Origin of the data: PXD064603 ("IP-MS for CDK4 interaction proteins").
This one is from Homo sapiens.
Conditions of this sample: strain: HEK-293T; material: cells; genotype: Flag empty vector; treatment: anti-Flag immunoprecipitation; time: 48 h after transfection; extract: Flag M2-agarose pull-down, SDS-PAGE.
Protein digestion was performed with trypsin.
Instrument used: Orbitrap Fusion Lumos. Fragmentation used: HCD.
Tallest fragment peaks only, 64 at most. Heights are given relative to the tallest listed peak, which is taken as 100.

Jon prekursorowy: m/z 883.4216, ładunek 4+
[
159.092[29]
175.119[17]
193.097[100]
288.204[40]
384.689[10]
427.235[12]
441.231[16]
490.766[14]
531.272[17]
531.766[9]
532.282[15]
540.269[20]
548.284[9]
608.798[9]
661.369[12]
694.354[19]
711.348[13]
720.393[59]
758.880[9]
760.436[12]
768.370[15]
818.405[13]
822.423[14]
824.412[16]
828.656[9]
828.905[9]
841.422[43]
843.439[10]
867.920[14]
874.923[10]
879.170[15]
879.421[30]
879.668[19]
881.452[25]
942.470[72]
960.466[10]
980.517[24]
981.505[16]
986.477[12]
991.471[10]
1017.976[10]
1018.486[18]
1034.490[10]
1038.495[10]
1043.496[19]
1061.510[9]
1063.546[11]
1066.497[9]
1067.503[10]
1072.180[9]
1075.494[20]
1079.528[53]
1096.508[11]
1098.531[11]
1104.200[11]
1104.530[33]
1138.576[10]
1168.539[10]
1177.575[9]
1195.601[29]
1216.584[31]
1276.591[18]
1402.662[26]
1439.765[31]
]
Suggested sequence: [Carbamidomethyl]-YPIEHGIITNWDDM[Oxidation]EKIWHHTFYNELR
Certainty: 40%
Next best: YPIEH[Carbamidomethyl]GIITNWDDM[Oxidation]EKIWHHTFYNELR (prob. 30%); YPIE[Carbamidomethyl]HGIITNWDDM[Oxidation]EKIWHHTFYNELR (prob. 15%); something else (prob. 15%)
Neutral mass: 3529.657 Da
What each peak is (top candidate):
  193.097 a1
  942.470 y7
  1079.528 y8
  841.422 y6
  288.204 y2
  1104.530 y26+++ M+1
  1216.584 y9
  879.421 prec-NH3++++ M+1
  159.092 immonium W
  1195.601 b10
  1402.662 y10
  980.517 b8
  540.269 y8++
  1075.494 y16++
  694.354 y5
  1043.496 y16-CH4SO++
  879.668 prec-NH3++++ M+2
  1018.486 y15++ M+1
  175.119 y1
  879.170 prec-NH3++++
  532.282 b9-H2O++
  490.766 b8++
  822.423 y12++
  1104.200 y26+++
  1063.546 b9-H2O
  1168.539 y17++
  960.466 y14++
  1017.976 y15++
  1061.510 y8-H2O
  608.798 y9++
  1066.497 y16-H2O++